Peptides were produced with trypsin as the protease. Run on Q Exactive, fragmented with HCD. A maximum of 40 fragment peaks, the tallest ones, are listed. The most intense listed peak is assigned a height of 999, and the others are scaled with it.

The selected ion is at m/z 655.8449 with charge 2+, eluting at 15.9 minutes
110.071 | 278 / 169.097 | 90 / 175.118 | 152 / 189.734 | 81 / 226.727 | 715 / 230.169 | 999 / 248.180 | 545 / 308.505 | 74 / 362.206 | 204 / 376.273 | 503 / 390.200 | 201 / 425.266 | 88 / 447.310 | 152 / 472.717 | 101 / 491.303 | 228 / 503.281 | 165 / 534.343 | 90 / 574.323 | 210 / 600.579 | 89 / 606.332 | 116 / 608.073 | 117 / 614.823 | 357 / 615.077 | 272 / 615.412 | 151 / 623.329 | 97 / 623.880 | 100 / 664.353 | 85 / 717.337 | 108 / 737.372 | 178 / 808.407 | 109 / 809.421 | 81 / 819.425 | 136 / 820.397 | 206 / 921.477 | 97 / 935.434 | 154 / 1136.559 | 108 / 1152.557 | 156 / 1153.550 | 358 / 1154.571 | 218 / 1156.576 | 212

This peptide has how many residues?
It contains 7 residues.

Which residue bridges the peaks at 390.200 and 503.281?
The two peaks differ by 113.081; this matches leucine or isoleucine (L/I), residue mass 113.084.

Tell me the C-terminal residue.
Lysine, written K.

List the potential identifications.
(tmt)-C(cam)LAMDDK(tmt)
Probability: 99%

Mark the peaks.
230.169: tag ion, 362.206: a1+, 376.273: y1+, 390.200: b1+, 491.303: y2+, 503.281: b2+, 574.323: b3+, 606.332: y3+, 737.372: y4+, 808.407: y5+, 809.421: y5+ isotope, 820.397: b5+, 921.477: y6+, 935.434: b6+

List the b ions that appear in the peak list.
b1, b2, b3, b5 and b6.

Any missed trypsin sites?
No.